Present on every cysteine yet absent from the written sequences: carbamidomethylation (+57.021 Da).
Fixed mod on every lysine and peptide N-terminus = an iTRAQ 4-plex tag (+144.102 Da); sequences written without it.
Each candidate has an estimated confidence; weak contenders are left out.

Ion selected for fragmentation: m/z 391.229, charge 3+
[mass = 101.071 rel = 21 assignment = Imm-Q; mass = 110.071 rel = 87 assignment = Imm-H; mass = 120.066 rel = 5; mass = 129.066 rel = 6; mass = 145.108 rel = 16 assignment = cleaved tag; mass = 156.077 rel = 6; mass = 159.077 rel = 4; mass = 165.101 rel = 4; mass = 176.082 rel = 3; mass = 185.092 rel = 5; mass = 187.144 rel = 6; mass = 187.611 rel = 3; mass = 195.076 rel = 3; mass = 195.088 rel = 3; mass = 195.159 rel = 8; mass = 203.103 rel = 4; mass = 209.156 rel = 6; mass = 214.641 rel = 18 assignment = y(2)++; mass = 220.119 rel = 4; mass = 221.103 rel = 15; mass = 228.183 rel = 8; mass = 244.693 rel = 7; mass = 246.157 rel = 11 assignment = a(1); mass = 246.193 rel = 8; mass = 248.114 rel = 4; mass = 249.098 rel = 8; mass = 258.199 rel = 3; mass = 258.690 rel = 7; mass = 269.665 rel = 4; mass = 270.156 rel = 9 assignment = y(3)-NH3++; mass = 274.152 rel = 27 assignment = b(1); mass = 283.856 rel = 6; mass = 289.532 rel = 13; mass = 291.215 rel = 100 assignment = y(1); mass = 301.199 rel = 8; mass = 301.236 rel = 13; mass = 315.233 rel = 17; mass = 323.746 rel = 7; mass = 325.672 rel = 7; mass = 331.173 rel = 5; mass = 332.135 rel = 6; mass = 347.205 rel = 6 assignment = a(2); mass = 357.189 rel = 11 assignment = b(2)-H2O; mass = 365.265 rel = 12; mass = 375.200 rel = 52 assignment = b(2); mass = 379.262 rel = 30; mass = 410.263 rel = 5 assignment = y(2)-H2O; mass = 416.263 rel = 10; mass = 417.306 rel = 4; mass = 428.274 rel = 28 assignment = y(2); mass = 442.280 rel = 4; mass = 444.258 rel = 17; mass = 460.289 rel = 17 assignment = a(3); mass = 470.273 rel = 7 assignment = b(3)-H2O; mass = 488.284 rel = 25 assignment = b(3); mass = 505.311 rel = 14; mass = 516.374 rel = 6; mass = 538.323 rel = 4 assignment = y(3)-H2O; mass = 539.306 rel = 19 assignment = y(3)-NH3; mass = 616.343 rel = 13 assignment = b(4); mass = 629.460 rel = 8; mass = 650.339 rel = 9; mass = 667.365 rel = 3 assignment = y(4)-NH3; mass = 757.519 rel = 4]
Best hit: ETLQQHK (high, 90%)
Modifications: only the fixed ones
Formula: C45[13C]6H86N14[15N]2O15
Theoretical neutral mass: 1170.6601 Da
Order not fixed by the main ion series: none

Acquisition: Organism: Mus musculus. The sample: material: sperm; itraq mix: Cmtm4 knockout and wild type. Digested with trypsin. Source instrument: Q Exactive.